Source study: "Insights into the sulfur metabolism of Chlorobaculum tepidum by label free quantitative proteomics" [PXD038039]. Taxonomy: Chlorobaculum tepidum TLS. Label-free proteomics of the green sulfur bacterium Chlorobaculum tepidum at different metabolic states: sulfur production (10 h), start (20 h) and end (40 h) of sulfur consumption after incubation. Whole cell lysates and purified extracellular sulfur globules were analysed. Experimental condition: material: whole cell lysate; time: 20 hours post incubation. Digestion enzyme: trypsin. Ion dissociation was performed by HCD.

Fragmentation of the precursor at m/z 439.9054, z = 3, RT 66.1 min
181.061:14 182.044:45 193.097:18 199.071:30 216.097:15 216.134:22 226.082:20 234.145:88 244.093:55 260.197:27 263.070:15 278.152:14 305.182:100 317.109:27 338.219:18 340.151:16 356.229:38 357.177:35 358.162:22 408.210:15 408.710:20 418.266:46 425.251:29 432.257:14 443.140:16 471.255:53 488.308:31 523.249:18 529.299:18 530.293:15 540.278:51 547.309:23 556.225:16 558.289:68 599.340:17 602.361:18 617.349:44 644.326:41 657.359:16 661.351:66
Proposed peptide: KLNDSVNELASK
Est. probability: 99%
Competing matches: none found
Formula: C55H96N16O21
Calculated monoisotopic mass: 1316.6936 Da
Precursor mass error: +0.6 ppm
Precursor neutral mass: 1316.694 Da
Order taken from the database: K1-N3, S11-K12
Fragment assignments: {"216.097": "NE-CO internal", "216.134": "y2-H2O", "226.082": "NE-H2O internal", "234.145": "y2", "244.093": "NE internal", "305.182": "y3", "317.109": "NDS internal", "338.219": "b3-H2O", "356.229": "b3", "357.177": "NEL internal", "418.266": "y4", "471.255": "b4", "529.299": "y5-H2O", "530.293": "a5", "540.278": "b5-H2O", "547.309": "y5", "558.289": "b5", "644.326": "y6-NH3", "657.359": "b6", "661.351": "y6"}